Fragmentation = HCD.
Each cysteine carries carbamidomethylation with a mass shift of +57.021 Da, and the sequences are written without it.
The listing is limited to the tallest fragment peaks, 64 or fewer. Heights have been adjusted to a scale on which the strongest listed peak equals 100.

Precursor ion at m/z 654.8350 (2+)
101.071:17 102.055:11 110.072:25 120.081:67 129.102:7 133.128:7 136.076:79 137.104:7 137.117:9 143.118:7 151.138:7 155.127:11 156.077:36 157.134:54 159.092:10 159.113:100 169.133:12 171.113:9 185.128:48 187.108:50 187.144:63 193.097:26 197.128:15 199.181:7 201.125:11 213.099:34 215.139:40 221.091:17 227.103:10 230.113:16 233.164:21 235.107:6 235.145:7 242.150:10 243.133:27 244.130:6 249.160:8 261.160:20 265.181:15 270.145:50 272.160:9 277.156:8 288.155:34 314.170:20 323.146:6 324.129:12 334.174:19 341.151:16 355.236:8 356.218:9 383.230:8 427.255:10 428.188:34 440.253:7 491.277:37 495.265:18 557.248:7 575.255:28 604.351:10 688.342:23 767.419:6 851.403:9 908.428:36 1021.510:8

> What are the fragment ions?
immonium Q 101.071
immonium H 110.072
immonium F 120.081
immonium Y 136.076
internal LG-CO 143.118
y1 156.077
a2 159.113
internal LG 171.113
b2 187.108
internal TL-CO 187.144
internal GY-CO 193.097
internal TL-H2O 197.128
internal VT 201.125
y2 213.099
internal TL 215.139
internal GY 221.091
internal LF-CO 233.164
internal FS 235.107
internal YL-CO 249.160
internal LF 261.160
b3-H2O 270.145
internal TLG 272.160
internal YL 277.156
b3 288.155
y3-H2O 323.146
y3-NH3 324.129
internal LGY 334.174
b4-H2O 383.230
y4 428.188
b5-H2O 440.253
y5-H2O 557.248
y5 575.255
y6 688.342
y7 851.403
y8 908.428
y9 1021.510

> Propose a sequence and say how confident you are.
SVTLGYLFSQGH
Match confidence: 0.99

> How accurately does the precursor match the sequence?
That is an error of +3.4 ppm, since the calculated m/z is 654.8328.

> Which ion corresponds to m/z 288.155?
mz=288.155; ion=b3; description=the first 3 residues (SVT), charge 1+